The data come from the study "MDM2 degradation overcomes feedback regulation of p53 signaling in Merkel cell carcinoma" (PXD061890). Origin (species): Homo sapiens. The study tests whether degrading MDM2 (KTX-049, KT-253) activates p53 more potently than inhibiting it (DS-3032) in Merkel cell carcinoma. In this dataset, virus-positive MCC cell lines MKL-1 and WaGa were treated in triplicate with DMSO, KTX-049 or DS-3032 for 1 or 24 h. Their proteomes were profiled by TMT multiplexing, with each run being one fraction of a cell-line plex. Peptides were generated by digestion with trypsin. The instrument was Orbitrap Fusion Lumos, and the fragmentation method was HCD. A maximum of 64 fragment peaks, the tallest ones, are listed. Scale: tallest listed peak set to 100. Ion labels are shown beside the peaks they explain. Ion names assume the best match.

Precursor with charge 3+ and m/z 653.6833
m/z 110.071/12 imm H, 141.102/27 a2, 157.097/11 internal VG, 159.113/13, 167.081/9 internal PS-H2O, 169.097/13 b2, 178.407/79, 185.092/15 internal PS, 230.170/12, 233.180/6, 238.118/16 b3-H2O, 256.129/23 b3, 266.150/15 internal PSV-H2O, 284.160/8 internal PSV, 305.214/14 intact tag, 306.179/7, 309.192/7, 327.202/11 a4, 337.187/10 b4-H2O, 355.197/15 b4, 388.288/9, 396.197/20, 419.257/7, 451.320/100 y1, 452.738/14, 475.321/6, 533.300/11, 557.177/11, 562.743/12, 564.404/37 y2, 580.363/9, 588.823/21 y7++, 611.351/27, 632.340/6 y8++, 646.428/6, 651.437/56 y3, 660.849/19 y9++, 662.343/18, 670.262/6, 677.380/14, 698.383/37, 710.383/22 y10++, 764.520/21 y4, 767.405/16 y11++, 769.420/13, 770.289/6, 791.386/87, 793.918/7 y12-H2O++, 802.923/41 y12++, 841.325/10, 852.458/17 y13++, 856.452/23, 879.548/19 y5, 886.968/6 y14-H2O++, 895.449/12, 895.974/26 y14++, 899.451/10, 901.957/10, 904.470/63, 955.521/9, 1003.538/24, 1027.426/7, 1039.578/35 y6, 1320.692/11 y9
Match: APSVANVGSHC(+57.02)DLSLK(+304.21)
How sure: 0.99
Runners-up: nothing close
PTMs: carbamidomethylation on C11 and a TMTpro tag on K16
Elemental formula: C77[13C]7H140N22[15N]2O27S
Error: +3.3 ppm
Intensity explained: 52%
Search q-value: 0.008
Protein: Filamin-A (FLNA, P21333)
Organism: Homo sapiens